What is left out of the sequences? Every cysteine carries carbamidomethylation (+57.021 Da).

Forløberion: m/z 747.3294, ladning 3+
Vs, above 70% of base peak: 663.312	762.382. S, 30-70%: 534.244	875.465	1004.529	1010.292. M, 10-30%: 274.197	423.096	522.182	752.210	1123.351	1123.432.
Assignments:
| m/z | ion |
|---|---|
| 423.096 | b3 |
| 663.312 | y5 |
| 752.210 | b6 |
| 762.382 | y6 |
| 875.465 | y7 |
| 1010.292 | b8 |
Potential peptides: {"CDM(+15.99)VDDEELLELVEMEVR": "90%"}
Elemental formula: C91H150N22O37S3
Theoretical neutral mass: 2238.9694 Da
Backbone bonds with an ion: 6 of 17
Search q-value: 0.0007
Protein: Elongation factor Tu (tufA, P0A6N3)
Location: 138-155
Species: Escherichia coli

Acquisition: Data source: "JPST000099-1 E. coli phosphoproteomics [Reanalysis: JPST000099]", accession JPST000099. The specimen is from Escherichia coli. Digestion was done with trypsin. Spectra were acquired on TripleTOF 5600.